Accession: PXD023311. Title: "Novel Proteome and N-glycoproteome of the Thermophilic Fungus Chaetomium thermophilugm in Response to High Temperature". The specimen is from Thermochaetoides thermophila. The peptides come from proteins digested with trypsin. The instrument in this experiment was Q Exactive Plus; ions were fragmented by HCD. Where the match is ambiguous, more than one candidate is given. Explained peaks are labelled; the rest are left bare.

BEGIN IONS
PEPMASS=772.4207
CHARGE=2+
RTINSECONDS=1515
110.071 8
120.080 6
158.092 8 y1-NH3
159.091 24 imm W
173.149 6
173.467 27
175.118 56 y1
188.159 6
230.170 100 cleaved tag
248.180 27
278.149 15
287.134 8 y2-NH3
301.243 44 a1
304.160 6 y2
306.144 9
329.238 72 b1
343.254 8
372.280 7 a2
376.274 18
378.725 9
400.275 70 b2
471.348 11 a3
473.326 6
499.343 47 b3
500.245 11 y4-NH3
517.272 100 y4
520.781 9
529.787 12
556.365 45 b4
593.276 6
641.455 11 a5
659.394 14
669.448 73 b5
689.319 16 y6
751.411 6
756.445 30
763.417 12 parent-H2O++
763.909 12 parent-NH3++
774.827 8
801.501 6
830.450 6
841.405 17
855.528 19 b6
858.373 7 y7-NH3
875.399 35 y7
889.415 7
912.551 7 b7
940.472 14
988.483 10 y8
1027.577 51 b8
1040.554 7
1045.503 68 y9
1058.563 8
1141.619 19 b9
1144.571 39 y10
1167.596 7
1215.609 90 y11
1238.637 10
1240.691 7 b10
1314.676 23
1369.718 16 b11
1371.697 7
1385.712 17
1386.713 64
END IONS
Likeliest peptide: [TMT6plex]-VAVGIWGDNVER (confidence 99%)
Modifications: a TMT 6/10/11-plex tag on the N-terminus; Formula: C66[13C]4H111N18[15N]O20; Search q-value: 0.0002; Protein: Ribonucleoside-diphosphate reductase (CTHT_0007080, G0RYL1); Protein positions: 174-185; Species: Chaetomium thermophilum; Precursor neutral mass: 1542.827 Da; Stretches of unproven order: none